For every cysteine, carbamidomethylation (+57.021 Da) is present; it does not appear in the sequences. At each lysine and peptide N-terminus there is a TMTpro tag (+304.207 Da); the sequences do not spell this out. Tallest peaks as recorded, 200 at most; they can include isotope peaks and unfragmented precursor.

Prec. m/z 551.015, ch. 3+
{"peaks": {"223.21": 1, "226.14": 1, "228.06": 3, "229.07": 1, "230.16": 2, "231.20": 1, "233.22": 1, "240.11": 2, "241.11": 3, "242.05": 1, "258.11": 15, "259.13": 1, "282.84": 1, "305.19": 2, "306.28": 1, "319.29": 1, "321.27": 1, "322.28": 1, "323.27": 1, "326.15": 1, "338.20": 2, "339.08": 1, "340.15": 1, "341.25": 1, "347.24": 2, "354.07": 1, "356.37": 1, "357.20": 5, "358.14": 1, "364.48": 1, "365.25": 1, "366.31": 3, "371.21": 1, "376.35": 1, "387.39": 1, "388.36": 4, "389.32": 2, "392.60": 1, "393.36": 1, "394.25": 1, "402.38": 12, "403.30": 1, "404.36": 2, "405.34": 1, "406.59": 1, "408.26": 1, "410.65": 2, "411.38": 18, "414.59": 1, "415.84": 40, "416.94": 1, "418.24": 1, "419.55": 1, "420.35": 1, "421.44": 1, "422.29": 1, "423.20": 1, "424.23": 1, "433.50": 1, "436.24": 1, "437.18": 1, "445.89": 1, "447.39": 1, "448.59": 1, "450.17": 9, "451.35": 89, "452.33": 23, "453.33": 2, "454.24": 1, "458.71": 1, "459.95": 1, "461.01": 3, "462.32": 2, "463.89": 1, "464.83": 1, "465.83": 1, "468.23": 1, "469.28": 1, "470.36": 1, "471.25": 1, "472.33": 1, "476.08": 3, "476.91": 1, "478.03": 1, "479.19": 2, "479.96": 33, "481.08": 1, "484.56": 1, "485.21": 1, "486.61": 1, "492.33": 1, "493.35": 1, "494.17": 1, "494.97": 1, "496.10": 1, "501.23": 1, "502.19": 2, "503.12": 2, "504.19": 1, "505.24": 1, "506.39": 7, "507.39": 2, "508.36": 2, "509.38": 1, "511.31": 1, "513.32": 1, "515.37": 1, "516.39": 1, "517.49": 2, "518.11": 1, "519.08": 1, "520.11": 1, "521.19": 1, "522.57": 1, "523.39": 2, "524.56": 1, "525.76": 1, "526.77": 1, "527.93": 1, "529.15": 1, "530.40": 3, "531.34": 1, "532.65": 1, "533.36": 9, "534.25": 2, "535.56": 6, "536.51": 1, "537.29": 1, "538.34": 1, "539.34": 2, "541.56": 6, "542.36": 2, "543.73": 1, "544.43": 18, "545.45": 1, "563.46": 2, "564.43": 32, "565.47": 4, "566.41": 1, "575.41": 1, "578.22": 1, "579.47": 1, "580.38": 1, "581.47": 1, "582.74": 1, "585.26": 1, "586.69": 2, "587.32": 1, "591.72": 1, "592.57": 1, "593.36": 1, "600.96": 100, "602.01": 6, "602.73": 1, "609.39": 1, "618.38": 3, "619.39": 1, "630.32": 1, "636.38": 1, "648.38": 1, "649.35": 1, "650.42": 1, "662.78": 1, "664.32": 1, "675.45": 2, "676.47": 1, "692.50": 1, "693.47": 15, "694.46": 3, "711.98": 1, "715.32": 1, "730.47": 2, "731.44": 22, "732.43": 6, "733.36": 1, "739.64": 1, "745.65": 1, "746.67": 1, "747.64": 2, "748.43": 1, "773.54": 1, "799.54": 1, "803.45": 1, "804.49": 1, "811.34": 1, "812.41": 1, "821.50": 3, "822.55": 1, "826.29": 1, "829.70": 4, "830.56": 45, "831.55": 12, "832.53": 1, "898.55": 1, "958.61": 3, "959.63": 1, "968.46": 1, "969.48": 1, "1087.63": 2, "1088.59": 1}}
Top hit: VVDIVQELK
Assignment confidence: 99%
Chemical formula: C63[13C]14H133N13[15N]4O21
Monoisotopic mass: 1650.0213 Da
Explained intensity: 68%
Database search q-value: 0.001
Protein: Pyridoxal kinase (PDXK, O00764)
Residues: 94-102
Protein's organism: Homo sapiens
Measured neutral mass: 1650.023 Da
Order taken from the database: V1-D3
Fragment matches: 366.31 b4 2+, 402.38 y4-H2O 2+, 411.38 y4 2+, 415.84 b5 2+, 451.35 y1, 452.33 y1 iso1, 461.01 y5 2+, 479.96 b6 2+, 544.43 b7 2+, 564.43 y2, 565.47 y2 iso1, 600.96 b8 2+, 618.38 b3, 619.39 b3 iso1, 693.47 y3, 694.46 y3 iso1, 731.44 b4, 732.43 b4 iso1, 821.50 y4, 822.55 y4 iso1, 830.56 b5, 831.55 b5 iso1, 958.61 b6, 959.63 b6 iso1, 1087.63 b7, 1088.59 b7 iso1

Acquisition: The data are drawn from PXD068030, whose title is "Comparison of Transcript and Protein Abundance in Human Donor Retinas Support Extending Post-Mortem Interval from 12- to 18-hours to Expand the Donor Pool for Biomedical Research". Sample from Homo sapiens. Sample details: material: retina (macular punch inferior to fovea); mixed in multiplex: post-mortem interval 12 h and 18 h, 7 donors; fraction: high pH fraction 29% acetonitrile. The digest was prepared with trypsin. The spectra come from Orbitrap Eclipse, and fragmentation was by CID. MS2 resolution: low (0.5 m/z tolerance).